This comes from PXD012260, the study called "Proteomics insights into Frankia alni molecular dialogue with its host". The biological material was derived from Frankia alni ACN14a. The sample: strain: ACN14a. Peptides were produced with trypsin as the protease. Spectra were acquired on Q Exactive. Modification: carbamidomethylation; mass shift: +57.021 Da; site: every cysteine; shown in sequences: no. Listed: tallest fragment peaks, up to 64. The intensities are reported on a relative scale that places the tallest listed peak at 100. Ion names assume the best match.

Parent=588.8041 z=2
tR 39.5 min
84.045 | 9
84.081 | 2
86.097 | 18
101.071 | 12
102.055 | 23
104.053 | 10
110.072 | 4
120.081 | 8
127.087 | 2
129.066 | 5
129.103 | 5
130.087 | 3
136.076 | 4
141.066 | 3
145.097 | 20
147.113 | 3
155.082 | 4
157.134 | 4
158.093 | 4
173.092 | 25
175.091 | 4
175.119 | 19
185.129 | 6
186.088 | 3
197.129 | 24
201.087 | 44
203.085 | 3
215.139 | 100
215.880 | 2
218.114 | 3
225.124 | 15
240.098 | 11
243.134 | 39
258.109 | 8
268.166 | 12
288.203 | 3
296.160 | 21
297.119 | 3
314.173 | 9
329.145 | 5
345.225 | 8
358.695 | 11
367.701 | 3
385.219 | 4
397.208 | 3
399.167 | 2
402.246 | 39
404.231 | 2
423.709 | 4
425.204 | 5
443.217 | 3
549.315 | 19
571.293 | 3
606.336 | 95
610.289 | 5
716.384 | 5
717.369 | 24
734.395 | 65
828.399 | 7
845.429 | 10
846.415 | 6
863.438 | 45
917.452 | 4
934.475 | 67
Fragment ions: 175.119 y(1), 288.203 y(2), 345.225 y(3), 402.246 y(4), 549.315 y(5), 606.336 y(6), 734.395 y(7), 367.701 y(7)^2, 863.438 y(8), 934.475 y(9), 243.134 b(2), 314.173 b(3), 443.217 b(4), 158.093 y(1)-NH3, 385.219 y(4)-NH3, 717.369 y(7)-NH3, 845.429 y(8)-H2O, 846.415 y(8)-NH3, 423.709 y(8)-NH3^2, 917.452 y(9)-NH3, 225.124 b(2)-H2O, 296.160 b(3)-H2O, 425.204 b(4)-H2O, 610.289 b(6)-H2O, 102.055 a(1), 215.139 a(2), 157.134 int. LA-CO, 173.092 int. AE-CO, 185.129 int. LA, 186.088 int. QG, 201.087 int. AE, 240.098 int. EQ-H2O, 258.109 int. EQ, 329.145 int. AEQ, 84.045 E-H2O immonium, 86.097 L/I immonium, 101.071 Q immonium, 120.081 F immonium
Top candidate: ELAEQGFGGLR (confident, 99%)
Calculated monoisotopic mass: 1175.5935 Da | Precursor mass error: +0.1 ppm | Explained intensity: 84% | Cleavages seen: 9 of 10 | Species: Frankia alni | Order not fixed by the main ion series: E1-L2